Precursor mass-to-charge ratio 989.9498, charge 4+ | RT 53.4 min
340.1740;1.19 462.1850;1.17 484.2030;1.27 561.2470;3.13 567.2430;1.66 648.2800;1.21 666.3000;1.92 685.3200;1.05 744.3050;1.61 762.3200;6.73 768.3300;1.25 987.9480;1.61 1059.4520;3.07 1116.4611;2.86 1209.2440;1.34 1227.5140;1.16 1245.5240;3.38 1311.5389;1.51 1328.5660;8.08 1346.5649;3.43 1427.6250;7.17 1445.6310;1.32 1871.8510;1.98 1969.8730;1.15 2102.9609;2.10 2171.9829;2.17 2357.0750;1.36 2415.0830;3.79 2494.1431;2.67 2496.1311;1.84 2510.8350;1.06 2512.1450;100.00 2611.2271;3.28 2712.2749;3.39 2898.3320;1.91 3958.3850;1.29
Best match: WM[Oxidation]QVSNPEAGETVPGGQAQTGASTESGRQEWSSTHPR
Match confidence: fairly confident
Alternatives: none found
PTMs: oxidation on M2 | Chemical formula: C164H250N52O61S | Precursor error: -2.0 ppm | Share of listed intensity explained: 87% | Bonds covered: 10 of 36 | From protein: Cornulin (CRNN, Q9UBG3) | Location: 387-423 | Species: Homo sapiens
Ions assigned: 2415.0830 [y23]; 2512.1450 [y24]; 2611.2271 [y25]; 2712.2749 [y26]; 2898.3320 [y28]; 462.1850 [b3]; 561.2470 [b4]; 648.2800 [b5]; 762.3200 [b6]; 1059.4520 [b9]; 1116.4611 [b10]; 1245.5240 [b11]; 1346.5649 [b12]; 1445.6310 [b13]; 2494.1431 [y24-H2O]; 744.3050 [b6-H2O]; 1227.5140 [b11-H2O]; 1328.5660 [b12-H2O]; 1427.6250 [b13-H2O]; 484.2030 [internal PEAGE]

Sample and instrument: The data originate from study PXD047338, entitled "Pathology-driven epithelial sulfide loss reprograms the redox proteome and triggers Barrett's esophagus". The sample was sourced from Homo sapiens. Experimental condition: material: esophageal biopsy. The proteins had been digested by trypsin. The mass spectrometer was timsTOF Pro 2.